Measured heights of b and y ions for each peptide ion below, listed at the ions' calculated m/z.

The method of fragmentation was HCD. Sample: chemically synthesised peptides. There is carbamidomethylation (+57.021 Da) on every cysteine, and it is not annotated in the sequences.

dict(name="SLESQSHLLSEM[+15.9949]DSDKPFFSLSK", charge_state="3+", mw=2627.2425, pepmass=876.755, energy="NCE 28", x=[147.1128,201.1234,234.1448,330.1660,347.2289,434.2609,477.2764,578.3058,581.3293,635.8193,728.3978,825.4505,902.4069,953.5455,1068.5724,1155.6045,1198.0597,1241.5758,1270.6313,1358.6256,1473.6526,1675.7115], y=[35,11,52,7,11,17,30,34,12,13,6,100,8,13,8,15,7,7,15,11,12,10], annotation=["y1","b2","y2","b3","y3","y4","y8++","y10++","y5","y11++","y6","y7","b16++","y8","y9","y10","b21++","b22++","y11","b12","b13","b15"])

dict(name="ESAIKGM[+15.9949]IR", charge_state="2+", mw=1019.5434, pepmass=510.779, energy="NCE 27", x=[175.1190,217.0819,288.1190,288.2030,310.6811,367.2231,401.2031,402.7416,446.2577,492.2599,620.3549,733.4389,804.4760], y=[14,9,57,5,16,20,29,45,53,92,100,23,9], annotation=["y1","b2","b3","y2","y5++","y6++","b4","y7++","y8++","y4","y5","y6","y7"])

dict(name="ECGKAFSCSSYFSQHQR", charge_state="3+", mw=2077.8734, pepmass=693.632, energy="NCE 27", x=[175.1190,220.6219,284.6512,290.0805,303.1775,328.1672,347.1020,401.7014,440.2365,470.6862,475.1969,483.2330,514.2022,526.7490,546.2341,557.7183,568.2950,570.2651,650.2804,655.3270,693.3025,693.7964,767.3306,780.3345,802.3954,802.8492,866.8967,888.8589,895.4073,940.3652,952.8882,965.4588,975.4227,1027.3972,1052.4908,1114.4292,1139.5228,1277.4926,1386.5856,1639.6516], y=[18,8,3,19,27,12,4,31,31,4,5,20,4,16,5,4,21,8,13,91,61,30,30,6,100,49,8,9,57,3,4,34,4,3,27,9,15,9,3,3], annotation=["y1","y3++","y4++","b2","y2","y5++","b3","y6++","y3","b8++","b4","y7++","b9++","y8++","b5","b10++","y4","y9++","y10++","y5","b6","y11++","y12++","b7","y6","y13++","y14++","b15++","y15++","b8","b16++","y7","y16++","b9","y8","b10","y9","b11","y11","b14"])

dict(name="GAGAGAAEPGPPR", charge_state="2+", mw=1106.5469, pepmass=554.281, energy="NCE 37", x=[129.0659,175.1190,186.0873,257.1244,272.1717,314.1459,369.2245,385.1830,426.2459,456.2201,523.2987,652.3413,723.3784,794.4155,851.4370,922.4741,979.4955], y=[10,2,33,8,2,3,5,3,4,1,100,15,36,16,56,5,8], annotation=["b2","y1","b3","b4","y2","b5","y3","b6","y4","b7","y5","y6","y7","y8","y9","y10","y11"])